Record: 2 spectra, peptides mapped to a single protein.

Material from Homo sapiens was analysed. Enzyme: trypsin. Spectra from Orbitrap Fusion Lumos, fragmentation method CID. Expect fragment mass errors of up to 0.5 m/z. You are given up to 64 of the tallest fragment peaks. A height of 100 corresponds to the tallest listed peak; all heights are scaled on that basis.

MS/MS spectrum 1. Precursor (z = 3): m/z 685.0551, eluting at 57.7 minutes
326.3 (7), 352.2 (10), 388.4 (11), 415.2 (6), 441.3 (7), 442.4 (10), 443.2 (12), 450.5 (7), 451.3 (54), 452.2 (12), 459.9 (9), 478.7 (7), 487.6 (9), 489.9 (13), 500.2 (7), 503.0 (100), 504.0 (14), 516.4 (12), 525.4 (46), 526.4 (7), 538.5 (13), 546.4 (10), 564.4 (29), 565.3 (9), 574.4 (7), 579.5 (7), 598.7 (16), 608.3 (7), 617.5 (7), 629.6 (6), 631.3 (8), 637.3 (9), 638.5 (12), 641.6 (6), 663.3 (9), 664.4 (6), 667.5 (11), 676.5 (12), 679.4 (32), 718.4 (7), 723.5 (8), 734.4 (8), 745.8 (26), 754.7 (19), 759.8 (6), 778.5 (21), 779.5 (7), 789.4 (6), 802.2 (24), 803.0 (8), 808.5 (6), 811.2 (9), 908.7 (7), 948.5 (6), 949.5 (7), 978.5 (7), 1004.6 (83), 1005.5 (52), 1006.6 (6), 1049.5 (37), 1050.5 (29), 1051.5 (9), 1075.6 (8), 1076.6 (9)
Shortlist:
- MEGDLK(+304.21)APEVDIK(+304.21), almost certain
Labelled peaks: 415.2 is b4-H2O, 451.3 is y1, 452.2 is y1 isotope, 489.9 is b6²⁺, 503.0 is y6²⁺, 516.4 is b7-H2O²⁺, 525.4 is b7²⁺, 538.5 is y7²⁺, 546.4 is y2-H2O, 564.4 is y2, 565.3 is y2 isotope, 638.5 is b9²⁺, 679.4 is y3, 754.7 is y8²⁺, 778.5 is y4, 779.5 is y4 isotope, 802.2 is b12²⁺ or y9-H2O²⁺, 811.2 is y9²⁺, 978.5 is b6, 1004.6 is y6, 1005.5 is y6 isotope, 1049.5 is b7, 1050.5 is b7 isotope, 1075.6 is y7

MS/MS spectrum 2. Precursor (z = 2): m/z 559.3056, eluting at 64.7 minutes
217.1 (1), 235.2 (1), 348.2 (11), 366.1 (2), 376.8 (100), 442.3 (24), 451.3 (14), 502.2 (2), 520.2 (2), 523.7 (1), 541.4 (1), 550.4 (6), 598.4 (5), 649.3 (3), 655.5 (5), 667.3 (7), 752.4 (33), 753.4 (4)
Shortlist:
- FSMPGFK(+304.21), almost certain
Labelled peaks: 217.1 is b2-H2O, 235.2 is b2, 348.2 is b3-H2O, 366.1 is b3, 376.8 is y4²⁺, 442.3 is y5²⁺, 451.3 is y1, 502.2 is b5-H2O, 520.2 is b5, 550.4 is precursor-H2O²⁺, 598.4 is y2, 649.3 is b6-H2O, 655.5 is y3, 667.3 is b6, 752.4 is y4, 753.4 is y4 isotope

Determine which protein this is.
Neuroblast differentiation-associated protein AHNAK (AHNAK, Q09666).